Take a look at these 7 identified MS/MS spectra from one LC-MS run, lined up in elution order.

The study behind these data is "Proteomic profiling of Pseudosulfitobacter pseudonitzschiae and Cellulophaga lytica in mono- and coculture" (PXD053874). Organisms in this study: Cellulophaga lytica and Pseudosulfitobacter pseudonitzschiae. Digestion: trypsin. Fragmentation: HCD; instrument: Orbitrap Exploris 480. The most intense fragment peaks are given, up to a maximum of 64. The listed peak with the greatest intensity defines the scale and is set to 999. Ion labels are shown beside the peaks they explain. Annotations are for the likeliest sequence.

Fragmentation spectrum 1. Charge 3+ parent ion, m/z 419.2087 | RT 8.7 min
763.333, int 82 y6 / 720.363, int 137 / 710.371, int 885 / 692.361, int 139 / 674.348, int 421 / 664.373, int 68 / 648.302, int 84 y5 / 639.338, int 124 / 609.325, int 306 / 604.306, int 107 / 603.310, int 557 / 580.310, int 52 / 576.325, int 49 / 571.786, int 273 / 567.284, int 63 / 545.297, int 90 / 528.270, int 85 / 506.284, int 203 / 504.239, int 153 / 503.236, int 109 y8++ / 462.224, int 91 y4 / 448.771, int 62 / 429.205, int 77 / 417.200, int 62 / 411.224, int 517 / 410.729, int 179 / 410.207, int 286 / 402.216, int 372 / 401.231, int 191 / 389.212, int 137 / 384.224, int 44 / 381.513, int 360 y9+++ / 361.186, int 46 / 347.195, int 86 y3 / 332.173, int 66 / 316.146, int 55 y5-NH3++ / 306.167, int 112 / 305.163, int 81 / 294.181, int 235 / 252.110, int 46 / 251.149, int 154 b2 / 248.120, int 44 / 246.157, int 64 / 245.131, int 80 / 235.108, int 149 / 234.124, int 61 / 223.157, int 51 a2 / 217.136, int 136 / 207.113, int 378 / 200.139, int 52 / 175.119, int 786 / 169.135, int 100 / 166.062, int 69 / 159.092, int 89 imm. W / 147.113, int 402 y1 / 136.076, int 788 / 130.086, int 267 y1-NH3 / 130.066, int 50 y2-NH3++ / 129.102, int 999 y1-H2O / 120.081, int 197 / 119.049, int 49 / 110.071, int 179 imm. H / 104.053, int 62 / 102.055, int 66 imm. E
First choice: LHNKDWDAEK [90%]
Formula: C55H82N16O18
Calculated mass: 1254.5993 Da
Precursor error: +4.0 ppm
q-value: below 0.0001
Observed mass: 1254.604 Da
Likely co-fragmented peptide: KTSEVFK (2+, m/z 419.74): y2 294.181, b5 545.297, y5 609.325, b6 692.361, y6 710.371

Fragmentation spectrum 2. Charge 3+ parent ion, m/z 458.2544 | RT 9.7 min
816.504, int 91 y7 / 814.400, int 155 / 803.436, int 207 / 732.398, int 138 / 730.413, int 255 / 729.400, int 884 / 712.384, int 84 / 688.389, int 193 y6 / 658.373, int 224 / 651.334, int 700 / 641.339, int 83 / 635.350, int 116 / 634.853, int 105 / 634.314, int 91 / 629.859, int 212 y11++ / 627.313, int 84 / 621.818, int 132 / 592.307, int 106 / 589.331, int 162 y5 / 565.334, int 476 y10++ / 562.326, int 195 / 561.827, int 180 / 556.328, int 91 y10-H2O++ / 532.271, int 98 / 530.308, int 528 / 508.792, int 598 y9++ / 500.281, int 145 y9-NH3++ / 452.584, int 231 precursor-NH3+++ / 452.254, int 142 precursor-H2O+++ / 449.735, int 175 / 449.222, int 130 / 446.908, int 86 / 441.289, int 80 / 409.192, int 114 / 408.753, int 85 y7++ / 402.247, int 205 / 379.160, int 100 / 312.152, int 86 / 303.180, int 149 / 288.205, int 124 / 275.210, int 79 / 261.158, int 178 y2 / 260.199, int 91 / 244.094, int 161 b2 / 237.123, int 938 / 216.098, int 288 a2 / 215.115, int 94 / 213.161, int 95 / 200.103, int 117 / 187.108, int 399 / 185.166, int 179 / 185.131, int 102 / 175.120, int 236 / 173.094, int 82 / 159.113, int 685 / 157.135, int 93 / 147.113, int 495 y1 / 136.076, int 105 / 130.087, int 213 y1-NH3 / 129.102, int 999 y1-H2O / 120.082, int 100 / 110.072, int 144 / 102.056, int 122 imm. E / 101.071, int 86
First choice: NEIAEKVKAENK [99%]
Formula: C58H101N17O21
Calculated mass: 1371.7358 Da
Precursor error: +4.1 ppm
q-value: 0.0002
Observed mass: 1371.741 Da

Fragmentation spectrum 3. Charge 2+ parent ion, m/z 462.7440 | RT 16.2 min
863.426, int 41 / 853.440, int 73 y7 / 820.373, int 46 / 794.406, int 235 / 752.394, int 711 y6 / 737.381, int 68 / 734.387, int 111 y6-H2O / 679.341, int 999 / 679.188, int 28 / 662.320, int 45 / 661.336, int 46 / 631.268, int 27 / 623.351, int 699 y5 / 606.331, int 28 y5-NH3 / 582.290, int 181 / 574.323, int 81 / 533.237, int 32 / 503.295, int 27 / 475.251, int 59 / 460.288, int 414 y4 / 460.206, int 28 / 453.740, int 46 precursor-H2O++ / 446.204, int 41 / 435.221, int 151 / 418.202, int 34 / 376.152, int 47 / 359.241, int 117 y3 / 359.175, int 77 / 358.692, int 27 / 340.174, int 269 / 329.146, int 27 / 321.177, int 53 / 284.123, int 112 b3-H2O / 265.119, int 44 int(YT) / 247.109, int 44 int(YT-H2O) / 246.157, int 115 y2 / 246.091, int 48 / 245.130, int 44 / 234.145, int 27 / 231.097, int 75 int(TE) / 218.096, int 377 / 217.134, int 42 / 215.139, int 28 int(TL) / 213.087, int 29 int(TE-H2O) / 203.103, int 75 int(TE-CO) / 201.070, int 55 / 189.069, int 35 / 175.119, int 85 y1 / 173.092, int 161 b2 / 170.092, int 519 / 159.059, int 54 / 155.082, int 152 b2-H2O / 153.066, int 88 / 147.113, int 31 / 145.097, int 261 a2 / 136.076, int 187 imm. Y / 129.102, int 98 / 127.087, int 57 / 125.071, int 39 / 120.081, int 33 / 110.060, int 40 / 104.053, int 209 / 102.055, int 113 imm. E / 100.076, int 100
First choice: ATEYTLAR [99%]
Formula: C40H65N11O14
Calculated mass: 923.4712 Da
Precursor error: +2.4 ppm
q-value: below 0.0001
Observed mass: 923.473 Da
Likely co-fragmented peptide: MGYVDNVK (2+, m/z 463.23): y1 147.113, b2 189.069, y4 475.251, y5 574.323, y6 737.381, y7 794.406

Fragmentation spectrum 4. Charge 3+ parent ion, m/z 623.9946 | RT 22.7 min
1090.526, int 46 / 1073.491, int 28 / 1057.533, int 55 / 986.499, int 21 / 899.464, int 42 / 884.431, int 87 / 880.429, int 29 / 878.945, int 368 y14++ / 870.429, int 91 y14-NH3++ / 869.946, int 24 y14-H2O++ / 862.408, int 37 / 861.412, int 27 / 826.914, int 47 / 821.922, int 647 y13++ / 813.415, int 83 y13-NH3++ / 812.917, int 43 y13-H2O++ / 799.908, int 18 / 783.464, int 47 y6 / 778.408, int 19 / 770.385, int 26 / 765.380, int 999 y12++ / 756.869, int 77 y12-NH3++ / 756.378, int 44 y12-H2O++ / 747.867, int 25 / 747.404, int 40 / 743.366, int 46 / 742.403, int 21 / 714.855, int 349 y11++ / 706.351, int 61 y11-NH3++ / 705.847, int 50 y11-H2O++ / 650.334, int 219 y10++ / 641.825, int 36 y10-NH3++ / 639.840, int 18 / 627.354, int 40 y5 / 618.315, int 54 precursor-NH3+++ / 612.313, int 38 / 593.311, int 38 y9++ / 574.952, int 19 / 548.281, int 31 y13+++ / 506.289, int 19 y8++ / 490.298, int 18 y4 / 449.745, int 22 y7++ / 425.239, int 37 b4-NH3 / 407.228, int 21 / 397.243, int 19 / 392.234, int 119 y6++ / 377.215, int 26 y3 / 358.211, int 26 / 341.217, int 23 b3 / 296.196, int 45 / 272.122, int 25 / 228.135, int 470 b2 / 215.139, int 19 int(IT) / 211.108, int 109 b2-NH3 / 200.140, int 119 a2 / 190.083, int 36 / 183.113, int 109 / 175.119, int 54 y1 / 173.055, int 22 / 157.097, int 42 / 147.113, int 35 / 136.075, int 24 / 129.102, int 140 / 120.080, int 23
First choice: LNITENC[+71.0371]IDRHLTTR [90%]
Observed mass: 1868.962 Da

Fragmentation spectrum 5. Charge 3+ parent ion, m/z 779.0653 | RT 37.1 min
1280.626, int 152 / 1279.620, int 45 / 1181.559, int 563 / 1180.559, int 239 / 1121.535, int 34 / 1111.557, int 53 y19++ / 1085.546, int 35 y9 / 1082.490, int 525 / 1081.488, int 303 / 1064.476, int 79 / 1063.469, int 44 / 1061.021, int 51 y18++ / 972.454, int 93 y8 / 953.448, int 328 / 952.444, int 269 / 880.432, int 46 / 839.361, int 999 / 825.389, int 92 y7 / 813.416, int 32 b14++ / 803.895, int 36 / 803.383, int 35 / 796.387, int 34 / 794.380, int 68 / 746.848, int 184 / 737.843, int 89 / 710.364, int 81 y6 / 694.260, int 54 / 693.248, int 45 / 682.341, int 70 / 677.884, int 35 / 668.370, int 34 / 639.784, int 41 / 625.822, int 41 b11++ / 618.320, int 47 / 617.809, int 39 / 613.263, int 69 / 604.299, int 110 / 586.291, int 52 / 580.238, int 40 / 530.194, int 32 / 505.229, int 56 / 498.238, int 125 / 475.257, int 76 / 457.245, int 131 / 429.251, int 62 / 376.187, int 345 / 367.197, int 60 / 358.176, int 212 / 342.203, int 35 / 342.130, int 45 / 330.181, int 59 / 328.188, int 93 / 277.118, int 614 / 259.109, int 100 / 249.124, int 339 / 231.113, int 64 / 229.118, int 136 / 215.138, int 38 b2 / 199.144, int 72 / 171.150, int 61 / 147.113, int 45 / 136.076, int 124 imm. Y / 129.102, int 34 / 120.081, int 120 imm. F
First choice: LTGSLRYDKSELFDGFFSPR [90%]
Formula: C107H159N27O32
Calculated mass: 2334.1644 Da
Precursor error: +4.1 ppm
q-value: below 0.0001
Observed mass: 2334.174 Da
Likely co-fragmented peptide: EFVVEIPEDMGYK (2+, m/z 778.37): y1 147.113, b2 277.118, y3 367.197, b3 376.187, b4 475.257, y4 498.238, b5 604.299, y5 613.263, y7 839.361, y8 952.444, y9 1081.488, y10 1180.559, y11 1279.620

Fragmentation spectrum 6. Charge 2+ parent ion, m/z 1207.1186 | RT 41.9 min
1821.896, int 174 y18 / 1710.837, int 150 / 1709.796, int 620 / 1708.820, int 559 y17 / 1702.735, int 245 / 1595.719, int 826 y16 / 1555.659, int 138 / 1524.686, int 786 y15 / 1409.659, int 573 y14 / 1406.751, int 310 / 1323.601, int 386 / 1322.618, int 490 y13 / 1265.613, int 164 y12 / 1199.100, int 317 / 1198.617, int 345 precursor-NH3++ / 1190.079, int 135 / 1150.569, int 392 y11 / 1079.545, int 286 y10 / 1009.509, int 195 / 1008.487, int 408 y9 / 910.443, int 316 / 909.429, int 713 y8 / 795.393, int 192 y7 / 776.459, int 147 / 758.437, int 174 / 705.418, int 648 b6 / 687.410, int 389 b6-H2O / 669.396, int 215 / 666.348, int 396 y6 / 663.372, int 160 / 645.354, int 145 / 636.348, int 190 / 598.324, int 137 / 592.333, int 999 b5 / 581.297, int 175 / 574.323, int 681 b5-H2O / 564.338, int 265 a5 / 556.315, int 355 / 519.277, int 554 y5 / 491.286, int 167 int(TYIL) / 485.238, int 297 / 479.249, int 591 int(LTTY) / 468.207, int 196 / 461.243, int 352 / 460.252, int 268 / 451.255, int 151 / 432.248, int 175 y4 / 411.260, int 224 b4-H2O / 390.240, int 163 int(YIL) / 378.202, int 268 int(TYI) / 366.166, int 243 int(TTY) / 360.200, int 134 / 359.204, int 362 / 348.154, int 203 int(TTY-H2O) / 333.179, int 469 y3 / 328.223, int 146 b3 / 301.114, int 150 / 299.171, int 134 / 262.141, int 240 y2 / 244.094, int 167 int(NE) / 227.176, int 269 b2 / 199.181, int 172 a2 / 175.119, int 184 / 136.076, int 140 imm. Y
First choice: ILTTYILADSGDAAVNEFSVADK [99%]
Formula: C107H169N25O38
Calculated mass: 2412.2060 Da
Precursor error: +6.9 ppm
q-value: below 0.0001
Observed mass: 2412.223 Da

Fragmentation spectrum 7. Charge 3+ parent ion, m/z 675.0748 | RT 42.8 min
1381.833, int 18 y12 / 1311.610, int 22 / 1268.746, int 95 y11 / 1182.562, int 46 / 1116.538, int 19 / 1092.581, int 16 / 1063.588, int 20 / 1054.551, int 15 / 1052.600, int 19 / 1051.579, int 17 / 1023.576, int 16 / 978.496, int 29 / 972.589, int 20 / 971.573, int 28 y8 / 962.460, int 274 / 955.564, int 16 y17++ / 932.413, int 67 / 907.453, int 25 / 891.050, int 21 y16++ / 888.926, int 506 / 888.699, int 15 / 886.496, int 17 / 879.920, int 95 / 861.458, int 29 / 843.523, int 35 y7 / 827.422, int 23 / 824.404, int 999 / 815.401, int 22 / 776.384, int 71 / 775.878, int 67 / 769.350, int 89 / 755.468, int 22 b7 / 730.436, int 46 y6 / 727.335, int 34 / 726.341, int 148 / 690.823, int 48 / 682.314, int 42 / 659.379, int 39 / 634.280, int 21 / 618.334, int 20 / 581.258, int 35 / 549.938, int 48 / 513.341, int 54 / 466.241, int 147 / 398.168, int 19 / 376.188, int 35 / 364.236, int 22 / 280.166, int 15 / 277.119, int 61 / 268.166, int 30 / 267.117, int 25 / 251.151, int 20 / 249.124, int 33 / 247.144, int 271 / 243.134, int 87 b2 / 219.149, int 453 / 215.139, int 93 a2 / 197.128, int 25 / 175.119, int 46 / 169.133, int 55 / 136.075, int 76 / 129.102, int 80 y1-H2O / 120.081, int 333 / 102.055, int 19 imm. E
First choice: IESAIKIPTVQIEELIVK [90%]
Formula: C93H163N21O28
Calculated mass: 2022.1976 Da
Precursor error: +2.4 ppm
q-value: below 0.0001
Observed mass: 2022.203 Da